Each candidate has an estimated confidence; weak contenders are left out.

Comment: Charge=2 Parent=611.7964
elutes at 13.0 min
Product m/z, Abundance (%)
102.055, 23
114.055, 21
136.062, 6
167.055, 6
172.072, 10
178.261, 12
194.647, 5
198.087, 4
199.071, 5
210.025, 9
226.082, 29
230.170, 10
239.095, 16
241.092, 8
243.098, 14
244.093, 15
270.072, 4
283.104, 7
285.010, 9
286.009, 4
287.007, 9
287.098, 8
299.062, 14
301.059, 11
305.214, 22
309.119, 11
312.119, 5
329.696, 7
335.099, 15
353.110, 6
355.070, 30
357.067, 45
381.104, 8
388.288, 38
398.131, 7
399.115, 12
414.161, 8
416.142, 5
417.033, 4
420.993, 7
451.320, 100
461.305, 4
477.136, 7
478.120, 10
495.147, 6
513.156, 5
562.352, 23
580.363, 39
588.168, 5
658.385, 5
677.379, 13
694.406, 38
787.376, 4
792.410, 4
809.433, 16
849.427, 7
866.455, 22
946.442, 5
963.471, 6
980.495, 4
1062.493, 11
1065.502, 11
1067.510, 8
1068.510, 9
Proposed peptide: [+42.0106]-AENGDNEK[+304.2071]
Conf.: very strong, 99%
Mods: acetylation on the N-terminus and a TMTpro tag on K8 | Formula: C43[13C]7H80N12[15N]2O21 | Calculated monoisotopic mass: 1221.5798 Da | Precursor mass error: -1.3 ppm | Cleavages seen: 7 of 7 | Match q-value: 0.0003 | Organism: Mus musculus | Residues whose order the peaks leave open: none
Fragment assignments:
102.055	imm E
114.055	b1
243.098	b2
287.098	int. NGD
305.214	intact tag
414.161	b4
416.142	int. ENGD
451.320	y1
562.352	y2-H2O
580.363	y2
677.379	y3-NH3
694.406	y3
792.410	y4-NH3
809.433	y4
849.427	y5-NH3
866.455	y5
963.471	y6-NH3
980.495	y6

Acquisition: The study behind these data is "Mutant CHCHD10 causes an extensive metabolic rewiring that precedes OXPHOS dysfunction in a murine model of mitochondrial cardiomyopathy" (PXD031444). The origin of the sample is Mus musculus. Experimental condition: material: heart. Digest: trypsin. Mass spectrometer Orbitrap Fusion Lumos, fragmentation HCD.